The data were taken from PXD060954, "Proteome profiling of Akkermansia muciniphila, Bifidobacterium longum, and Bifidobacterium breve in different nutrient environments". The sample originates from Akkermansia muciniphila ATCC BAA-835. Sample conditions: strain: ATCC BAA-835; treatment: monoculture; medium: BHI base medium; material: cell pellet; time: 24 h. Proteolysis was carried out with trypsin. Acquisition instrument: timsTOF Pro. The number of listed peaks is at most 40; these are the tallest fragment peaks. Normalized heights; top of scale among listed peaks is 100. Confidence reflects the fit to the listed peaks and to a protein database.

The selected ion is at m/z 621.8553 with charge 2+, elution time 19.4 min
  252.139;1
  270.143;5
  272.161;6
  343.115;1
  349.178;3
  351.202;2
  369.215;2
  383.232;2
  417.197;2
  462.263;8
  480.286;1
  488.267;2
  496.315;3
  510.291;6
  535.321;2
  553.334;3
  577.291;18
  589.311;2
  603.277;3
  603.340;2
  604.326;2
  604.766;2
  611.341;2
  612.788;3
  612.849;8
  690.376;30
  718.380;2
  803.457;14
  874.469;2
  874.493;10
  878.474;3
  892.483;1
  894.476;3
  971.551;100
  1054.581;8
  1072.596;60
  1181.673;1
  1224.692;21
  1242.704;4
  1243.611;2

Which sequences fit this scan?
AVTPAILDLSSR, 0.99

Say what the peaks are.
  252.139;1 ?
  270.143;5 int TPA
  272.161;6 b3
  343.115;1 ?
  349.178;3 y3
  351.202;2 b4-H2O
  369.215;2 b4
  383.232;2 ?
  417.197;2 ?
  462.263;8 y4
  480.286;1 ?
  488.267;2 ?
  496.315;3 ?
  510.291;6 int PAILD
  535.321;2 b6-H2O
  553.334;3 b6
  577.291;18 y5
  589.311;2 ?
  603.277;3 ?
  603.340;2 ?
  604.326;2 ?
  604.766;2 ?
  611.341;2 ?
  612.788;3 ?
  612.849;8 precursor-H2O++
  690.376;30 y6
  718.380;2 ?
  803.457;14 y7
  874.469;2 ?
  874.493;10 y8
  878.474;3 ?
  892.483;1 ?
  894.476;3 ?
  971.551;100 y9
  1054.581;8 y10-H2O
  1072.596;60 y10
  1181.673;1 ?
  1224.692;21 ?
  1242.704;4 precursor
  1243.611;2 ?

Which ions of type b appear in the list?
b3, b4 and b6.

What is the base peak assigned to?
The signal at m/z 971.551 is annotated y9: the last 9 residues (PAILDLSSR), charge 1+.

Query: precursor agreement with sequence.
That is an error of -1.5 ppm, since the calculated m/z is 621.8563.